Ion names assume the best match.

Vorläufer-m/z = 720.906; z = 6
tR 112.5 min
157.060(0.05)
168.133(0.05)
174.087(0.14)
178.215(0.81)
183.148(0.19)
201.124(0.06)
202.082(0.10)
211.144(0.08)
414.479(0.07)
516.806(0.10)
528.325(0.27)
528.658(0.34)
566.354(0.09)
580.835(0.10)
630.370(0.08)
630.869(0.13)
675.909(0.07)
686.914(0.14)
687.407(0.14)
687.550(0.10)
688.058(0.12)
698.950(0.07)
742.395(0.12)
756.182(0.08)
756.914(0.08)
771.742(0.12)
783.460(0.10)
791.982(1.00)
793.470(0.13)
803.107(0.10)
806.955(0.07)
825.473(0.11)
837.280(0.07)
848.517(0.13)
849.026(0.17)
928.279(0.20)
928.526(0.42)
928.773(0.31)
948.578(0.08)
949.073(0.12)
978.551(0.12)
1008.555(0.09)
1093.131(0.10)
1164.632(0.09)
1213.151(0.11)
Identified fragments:
- a2, 174.087
- b2, 202.082
- y9 2+, 516.806
- y14 3+, 528.325
- y14 3+ M+1, 528.658
- y10 2+, 580.835
- y11 2+, 630.370
- y12 2+, 686.914
- y14-NH3 2+, 783.460
- y14 2+, 791.982
- y15 2+, 848.517
- y15 2+ M+1, 849.026
- y17 2+, 948.578
- y17 2+ M+1, 949.073
Putative IDs:
- NSPLTVPMFLSLFSRHPVLC[Carbamidomethyl]QSLLPILVQHITGPVRPR	tentative, 60%

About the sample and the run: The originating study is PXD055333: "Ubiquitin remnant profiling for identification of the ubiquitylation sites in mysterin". The sample was prepared from Homo sapiens. Recorded for this sample: strain: HEK293T; material: cells; genotype: mysterin RING finger and RZ finger mutant (H4014N/H4509A) overexpression; extract: K-ε-GG ubiquitin remnant peptide enrichment. Cleaved with trypsin. Mass spectrometer: Orbitrap Fusion Lumos. Fragmentation method: HCD.